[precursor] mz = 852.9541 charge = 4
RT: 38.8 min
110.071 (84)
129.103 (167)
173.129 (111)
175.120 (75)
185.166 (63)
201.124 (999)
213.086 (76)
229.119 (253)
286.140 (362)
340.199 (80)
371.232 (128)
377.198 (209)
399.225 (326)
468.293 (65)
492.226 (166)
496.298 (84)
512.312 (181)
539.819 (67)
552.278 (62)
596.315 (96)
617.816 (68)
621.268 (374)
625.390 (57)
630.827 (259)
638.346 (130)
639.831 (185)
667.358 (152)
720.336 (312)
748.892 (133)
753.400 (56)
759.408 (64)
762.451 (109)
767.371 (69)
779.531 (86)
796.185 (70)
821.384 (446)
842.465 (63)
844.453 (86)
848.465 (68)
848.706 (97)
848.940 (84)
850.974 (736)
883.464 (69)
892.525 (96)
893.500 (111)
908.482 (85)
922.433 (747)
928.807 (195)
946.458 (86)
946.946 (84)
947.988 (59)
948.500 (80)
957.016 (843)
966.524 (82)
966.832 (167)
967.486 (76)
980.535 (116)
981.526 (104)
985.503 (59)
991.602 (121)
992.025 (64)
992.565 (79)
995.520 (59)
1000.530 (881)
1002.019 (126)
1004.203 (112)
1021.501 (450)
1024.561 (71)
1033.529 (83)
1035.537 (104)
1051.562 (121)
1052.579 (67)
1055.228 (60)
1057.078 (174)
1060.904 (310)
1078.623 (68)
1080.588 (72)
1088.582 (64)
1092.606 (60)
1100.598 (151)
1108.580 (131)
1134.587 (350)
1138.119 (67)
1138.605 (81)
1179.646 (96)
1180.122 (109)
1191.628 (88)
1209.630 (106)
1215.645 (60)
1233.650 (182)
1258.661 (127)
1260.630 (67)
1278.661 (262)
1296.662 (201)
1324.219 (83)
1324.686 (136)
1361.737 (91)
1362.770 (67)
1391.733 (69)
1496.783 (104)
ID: DIGLIIHMSAGTSISPDPNKKVIVTTVEDAMR - tentative, 50%; alternatively DIGLIIHMSAGTSLSPDPNKKVIVTTVEDAMR - tentative, 50%
Measured neutral mass: 3407.787 Da
Peak identities for the leading candidate: immonium H = 110.071 | y1 = 175.120 | a2 = 201.124 | int(PD) = 213.086 | b2 = 229.119 | b3 = 286.140 | int(PNK) = 340.199 | a4 = 371.232 | y3 = 377.198 | b4 = 399.225 | int(PNKK) = 468.293 | y4 = 492.226 | b5 = 512.312 | int(PDPNK) = 552.278 | b12-H2O²⁺ = 596.315 | y5 = 621.268 | b6 = 625.390 | y17³⁺ = 638.346 | b13-H2O²⁺ = 639.831 | y18³⁺ = 667.358 | y6 = 720.336 | b15²⁺ = 748.892 | b7 = 762.451 | y7 = 821.384 | y15-NH3²⁺ = 842.465 | prec-NH3⁴⁺ = 848.706 | y15²⁺ = 850.974 | b8 = 893.500 | y16²⁺ = 908.482 | y8 = 922.433 | y26³⁺ = 928.807 | y17-NH3²⁺ = 948.500 | y17²⁺ = 957.016 | b9 = 980.535 | y18-NH3²⁺ = 992.025 | y18²⁺ = 1000.530 | y28³⁺ = 1004.203 | y9 = 1021.501 | b10 = 1051.562 | y19²⁺ = 1057.078 | y30³⁺ = 1060.904 | a11 = 1080.588 | b21²⁺ = 1088.582 | y20²⁺ = 1100.598 | b11 = 1108.580 | y10 = 1134.587 | b22²⁺ = 1138.119 | b12-H2O = 1191.628 | b12 = 1209.630 | y11-H2O = 1215.645 | y11 = 1233.650 | y24²⁺ = 1258.661 | b13-H2O = 1278.661 | b13 = 1296.662 | y12 = 1361.737 | b14-H2O = 1391.733 | b15 = 1496.783

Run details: Species listed for the study: Nitratidesulfovibrio vulgaris str. Hildenborough and Methanococcus maripaludis S2. Conditions of this sample: treatment: monoculture; material: whole cells; medium: CCMA medium, anaerobic, 37 °C; time: stationary phase. The protease here was trypsin. Instrument: Orbitrap Exploris 480 (fragmentation by HCD).